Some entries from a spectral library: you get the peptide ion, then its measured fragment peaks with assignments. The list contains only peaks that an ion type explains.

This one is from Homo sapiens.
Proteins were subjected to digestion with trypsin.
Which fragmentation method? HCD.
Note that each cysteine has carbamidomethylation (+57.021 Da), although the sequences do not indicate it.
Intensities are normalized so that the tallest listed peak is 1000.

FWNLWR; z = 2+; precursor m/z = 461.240
120.081; 389 imm(F)
159.092; 60 imm(W)
175.119; 82 y1
301.131; 18 internal-WN
306.160; 316 a2
334.155; 214 b2
344.172; 30 y2-NH3
361.199; 99 y2
414.214; 15 internal-WNL
448.198; 40 b3
474.283; 136 y3
571.300; 92 y4-NH3
588.326; 1000 y4
757.378; 32 y5-NH3
774.406; 192 y5
Match confidence: 0.99

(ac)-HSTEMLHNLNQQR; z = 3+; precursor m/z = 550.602
110.072; 1000 imm(H)
152.082; 378 a1
175.120; 228 y1
180.077; 280 b1
455.237; 242 y7^2
544.256; 164 b9-H2O^2
544.928; 191 prec-NH3^3
545.277; 575 y4
628.238; 66 b5
658.369; 441 y5
735.864; 362 y12^2
755.382; 209 y6-NH3
772.407; 909 y6
909.469; 228 y7
Match confidence: 0.99

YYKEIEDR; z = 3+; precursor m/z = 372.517
102.055; 41 imm(E)
112.087; 13 imm(R-NH3)
136.075; 1000 imm(Y)
158.092; 21 y1-NH3
175.119; 156 y1
273.119; 16 y2-NH3
290.145; 133 y2
292.165; 63 internal-YK
299.138; 54 a2
386.694; 39 y6-NH3^2
395.208; 95 y6^2
401.177; 45 y3-H2O
419.188; 140 y3
421.208; 34 internal-YKE
467.734; 18 y7-H2O^2
476.739; 58 y7^2
532.271; 114 y4
584.270; 26 b4
643.303; 76 y5-H2O
661.314; 257 y5
789.409; 26 y6
Match confidence: 0.99